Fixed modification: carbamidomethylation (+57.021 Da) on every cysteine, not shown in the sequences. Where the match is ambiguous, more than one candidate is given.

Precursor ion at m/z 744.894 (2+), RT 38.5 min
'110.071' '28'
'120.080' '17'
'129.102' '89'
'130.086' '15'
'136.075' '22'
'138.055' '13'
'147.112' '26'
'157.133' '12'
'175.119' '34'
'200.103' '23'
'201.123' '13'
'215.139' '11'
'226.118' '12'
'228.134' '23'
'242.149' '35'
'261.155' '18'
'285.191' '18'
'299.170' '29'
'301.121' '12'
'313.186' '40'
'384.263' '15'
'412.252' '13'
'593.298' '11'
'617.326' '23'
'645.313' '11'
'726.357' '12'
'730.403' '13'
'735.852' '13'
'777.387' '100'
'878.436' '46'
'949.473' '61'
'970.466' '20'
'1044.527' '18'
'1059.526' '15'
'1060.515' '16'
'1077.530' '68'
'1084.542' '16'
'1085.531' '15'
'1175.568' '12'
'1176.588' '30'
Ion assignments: y1 at 175.119; y5 at 593.298; y7 at 777.387; y8 at 878.436; y9 at 949.473; y10 at 1077.530; y11 at 1176.588; b3 at 242.149; b4 at 313.186; b5 at 412.252; y10-H2O at 1059.526; a2 at 157.133; a4 at 285.191; a5 at 384.263; internal QA at 200.103; internal VQ at 228.134; internal AVQ at 299.170; imm(Y) at 136.075
First choice: LAGAVQATPSPTGYR (confidence 0.99)
PTMs: none; Formula: C65H105N19O21; Calculated mass: 1487.7732 Da; Matched intensity: 58%; Cleavages seen: 8 of 14; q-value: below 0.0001; Neutral mass: 1487.773 Da; Residues the ladder does not order: L1-G3, P9-S10, P11-Y14

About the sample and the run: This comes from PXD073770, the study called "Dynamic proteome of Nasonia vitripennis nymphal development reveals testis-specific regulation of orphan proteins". Sample: Nasonia vitripennis. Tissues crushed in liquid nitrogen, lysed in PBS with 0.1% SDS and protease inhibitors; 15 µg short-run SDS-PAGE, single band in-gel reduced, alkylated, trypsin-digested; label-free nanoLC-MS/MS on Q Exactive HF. Digest: trypsin. Spectra were acquired on Q Exactive HF.